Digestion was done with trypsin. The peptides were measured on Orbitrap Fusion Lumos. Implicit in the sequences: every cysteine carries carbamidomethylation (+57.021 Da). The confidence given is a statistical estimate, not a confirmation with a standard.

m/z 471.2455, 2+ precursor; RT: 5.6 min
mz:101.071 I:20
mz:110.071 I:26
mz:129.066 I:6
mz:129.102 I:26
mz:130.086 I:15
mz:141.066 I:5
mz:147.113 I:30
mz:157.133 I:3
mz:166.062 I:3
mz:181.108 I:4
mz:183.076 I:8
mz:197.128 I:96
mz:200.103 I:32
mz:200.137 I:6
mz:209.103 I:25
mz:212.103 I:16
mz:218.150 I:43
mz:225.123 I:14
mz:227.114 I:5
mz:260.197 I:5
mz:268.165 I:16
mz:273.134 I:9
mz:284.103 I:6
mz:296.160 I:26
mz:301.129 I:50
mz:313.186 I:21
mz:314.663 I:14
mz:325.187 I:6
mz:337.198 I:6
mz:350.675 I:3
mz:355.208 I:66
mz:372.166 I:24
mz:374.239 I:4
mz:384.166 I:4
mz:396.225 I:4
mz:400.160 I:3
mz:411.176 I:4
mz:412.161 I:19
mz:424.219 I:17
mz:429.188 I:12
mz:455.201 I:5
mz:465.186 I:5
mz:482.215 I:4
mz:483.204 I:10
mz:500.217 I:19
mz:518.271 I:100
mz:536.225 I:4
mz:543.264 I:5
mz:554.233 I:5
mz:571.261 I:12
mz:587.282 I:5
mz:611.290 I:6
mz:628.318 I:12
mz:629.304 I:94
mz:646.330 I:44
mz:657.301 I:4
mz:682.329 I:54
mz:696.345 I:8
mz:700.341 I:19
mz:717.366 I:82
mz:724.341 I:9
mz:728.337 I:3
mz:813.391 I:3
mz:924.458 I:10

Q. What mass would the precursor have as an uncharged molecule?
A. Taking the proton mass 1.00728 off the m/z and then multiplying by 2 gives 940.476 Da.

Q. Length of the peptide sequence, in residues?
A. It contains 8 residues.

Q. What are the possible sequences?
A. (-17.03)-QLAQYHAK 0.99

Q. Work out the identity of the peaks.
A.
m/z 147.113: y1
m/z 218.150: y2
m/z 355.208: y3
m/z 518.271: y4
m/z 646.330: y5
m/z 717.366: y6
m/z 225.123: b2
m/z 296.160: b3
m/z 424.219: b4
m/z 587.282: b5
m/z 724.341: b6
m/z 129.102: y1-H2O
m/z 130.086: y1-NH3
m/z 200.137: y2-H2O
m/z 337.198: y3-H2O
m/z 629.304: y5-NH3
m/z 700.341: y6-NH3
m/z 350.675: y6-NH3(2+)
m/z 197.128: a2
m/z 268.165: a3
m/z 396.225: a4
m/z 696.345: a6
m/z 181.108: internal HA-CO
m/z 200.103: internal AQ
m/z 209.103: internal HA
m/z 273.134: internal YH-CO
m/z 301.129: internal YH
m/z 313.186: internal LAQ
m/z 372.166: internal YHA
m/z 429.188: internal QYH
m/z 101.071: imm(Q)
m/z 110.071: imm(H)

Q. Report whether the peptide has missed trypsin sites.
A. The peptide contains none.

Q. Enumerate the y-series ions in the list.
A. y1, y2, y3, y4, y5 and y6.

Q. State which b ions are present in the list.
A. b2, b3, b4, b5 and b6.

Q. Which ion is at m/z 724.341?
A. m/z 724.341 represents b6, namely the first 6 residues (QLAQYH), charge 1+.